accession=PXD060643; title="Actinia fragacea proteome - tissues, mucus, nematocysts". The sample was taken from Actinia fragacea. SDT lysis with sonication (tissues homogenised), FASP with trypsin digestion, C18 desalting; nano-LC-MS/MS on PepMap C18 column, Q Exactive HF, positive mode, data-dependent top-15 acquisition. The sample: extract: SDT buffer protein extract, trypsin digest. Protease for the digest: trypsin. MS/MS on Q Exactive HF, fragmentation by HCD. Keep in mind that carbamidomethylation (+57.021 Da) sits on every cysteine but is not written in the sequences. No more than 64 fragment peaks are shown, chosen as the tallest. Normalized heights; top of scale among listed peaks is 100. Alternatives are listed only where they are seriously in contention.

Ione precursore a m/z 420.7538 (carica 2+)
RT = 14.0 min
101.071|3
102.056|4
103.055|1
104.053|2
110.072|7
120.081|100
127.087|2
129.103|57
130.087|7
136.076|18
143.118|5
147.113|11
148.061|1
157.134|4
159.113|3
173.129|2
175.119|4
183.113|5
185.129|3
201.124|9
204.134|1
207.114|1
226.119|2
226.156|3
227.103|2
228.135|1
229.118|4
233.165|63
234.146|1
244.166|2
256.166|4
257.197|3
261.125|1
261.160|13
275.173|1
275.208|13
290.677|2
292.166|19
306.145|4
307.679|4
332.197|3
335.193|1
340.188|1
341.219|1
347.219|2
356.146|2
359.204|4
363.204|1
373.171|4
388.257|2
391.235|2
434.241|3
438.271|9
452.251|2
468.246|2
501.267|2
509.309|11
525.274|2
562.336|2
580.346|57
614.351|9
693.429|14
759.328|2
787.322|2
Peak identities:
y1 +K: 147.113
y2 +K: 275.208
y3 +Y: 438.271
y4 +A: 509.309
y5 +A: 580.346
y5 2+: 290.677
y6 +L: 693.429
y6 2+: 347.219
b2 +FL: 261.160
b3 +A: 332.197
y1-H2O: 129.103
y1-NH3: 130.087
y2-H2O: 257.197
a2: 233.165
int LA-CO: 157.134
int LA: 185.129
int LAA: 256.166
int YK: 292.166
int AAY: 306.145
int AYK: 363.204
int AAYK: 434.241
F immonium: 120.081
Y immonium: 136.076
Proposed peptide: FLAAYKK - confident
Mods: none
Chemical formula: C42H65N9O9
Calculated mass: 839.4905 Da
Share of listed intensity explained: 79%
Cleavages seen: 6 of 6
Neutral mass: 839.493 Da
Residues whose order the peaks leave open: none